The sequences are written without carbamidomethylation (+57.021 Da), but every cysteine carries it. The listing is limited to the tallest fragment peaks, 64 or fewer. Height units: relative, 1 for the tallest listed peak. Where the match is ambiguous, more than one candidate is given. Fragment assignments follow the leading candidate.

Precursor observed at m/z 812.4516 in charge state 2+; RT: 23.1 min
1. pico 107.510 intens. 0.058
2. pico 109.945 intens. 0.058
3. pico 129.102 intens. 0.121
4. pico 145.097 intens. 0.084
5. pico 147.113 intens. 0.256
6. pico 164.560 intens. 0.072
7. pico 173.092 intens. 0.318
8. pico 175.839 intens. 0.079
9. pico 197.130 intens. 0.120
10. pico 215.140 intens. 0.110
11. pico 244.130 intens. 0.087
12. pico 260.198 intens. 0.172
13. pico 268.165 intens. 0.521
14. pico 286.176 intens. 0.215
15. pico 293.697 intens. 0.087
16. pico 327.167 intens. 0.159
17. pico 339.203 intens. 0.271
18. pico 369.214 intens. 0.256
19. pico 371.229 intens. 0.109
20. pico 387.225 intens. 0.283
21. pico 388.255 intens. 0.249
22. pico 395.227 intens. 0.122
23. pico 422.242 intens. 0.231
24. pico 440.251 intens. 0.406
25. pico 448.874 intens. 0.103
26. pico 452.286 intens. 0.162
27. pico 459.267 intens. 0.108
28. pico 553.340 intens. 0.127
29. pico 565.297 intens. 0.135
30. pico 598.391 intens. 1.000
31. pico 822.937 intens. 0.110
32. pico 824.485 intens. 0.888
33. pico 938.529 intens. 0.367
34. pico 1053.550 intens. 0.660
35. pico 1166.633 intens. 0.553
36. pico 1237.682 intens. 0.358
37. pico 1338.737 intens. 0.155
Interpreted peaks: y5 (598.391); y7 (824.485); y9 (1053.550); y10 (1166.633); b3-H2O (268.165); b5-H2O (440.251); y8 (938.529); y11 (1237.682); b2 (173.092); b4 (387.225); internal-PLQ (339.203); b4-H2O (369.214); y1 (147.113); y3 (388.255); b3 (286.176); y2 (260.198); internal-PLQI (452.286); y12 (1338.737); internal-PEPLQ (565.297); b6-H2O (553.340); y1-H2O (129.102); internal-TL-H2O (197.130); internal-TL (215.140); y3-NH3 (371.229); a2 (145.097)
Best match: ATLTALDNPEPLQIK (confidence 0.99)
Mods: none; Theoretical neutral mass: 1622.8879 Da; Precursor error: +0.4 ppm; Intensity explained: 86%; Bond coverage: 11 of 14; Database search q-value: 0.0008; Residues the ladder does not order: A1-T2, P9-E10, P11-L12

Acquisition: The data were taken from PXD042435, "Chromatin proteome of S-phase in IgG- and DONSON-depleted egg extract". Species sampled: Xenopus laevis. Sample details: material: egg extract replicating chromatin; fraction: band 02. Proteins were subjected to digestion with trypsin. Run on Orbitrap Fusion Lumos.